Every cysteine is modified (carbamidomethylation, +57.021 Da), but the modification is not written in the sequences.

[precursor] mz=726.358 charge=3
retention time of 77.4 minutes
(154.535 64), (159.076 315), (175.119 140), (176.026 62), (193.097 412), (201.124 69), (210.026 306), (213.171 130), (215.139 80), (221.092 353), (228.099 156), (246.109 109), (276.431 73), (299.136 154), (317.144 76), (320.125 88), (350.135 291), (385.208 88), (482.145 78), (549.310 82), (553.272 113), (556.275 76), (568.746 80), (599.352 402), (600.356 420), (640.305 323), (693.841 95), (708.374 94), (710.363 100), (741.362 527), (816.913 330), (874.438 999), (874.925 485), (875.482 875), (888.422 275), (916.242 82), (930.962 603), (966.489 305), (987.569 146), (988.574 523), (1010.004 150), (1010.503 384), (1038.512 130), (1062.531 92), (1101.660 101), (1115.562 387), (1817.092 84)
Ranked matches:
1) TGSALDFVRN(deam)NLFTSSAGYR | 70%
2) TGSALDFVRNN(deam)LFTSSAGYR | 30%
These differ only in where the modification sits.
Species: Homo sapiens
Assigned peaks (top candidate):
mz,ion
874.438,y15++
930.962,y16++
741.362,y7
193.097,int GY-CO
1115.562,y10
221.092,int GY
816.913,y14++
640.305,y6
159.076,b2
966.489,y17++
888.422,y8
228.099,b3-H2O
299.136,b4-H2O
1010.004,y18++
175.119,y1
1038.512,y19++
553.272,y5
246.109,b3
693.841,y12++
1062.531,b10
317.144,b4

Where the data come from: This one is from Homo sapiens. Experimental condition: material: lung tissue; clinical group: adjacent non-malignant lung tissue; method: nanoLC-MS/MS, Q Exactive Plus, data-dependent, label-free. Spectra were acquired by HCD fragmentation.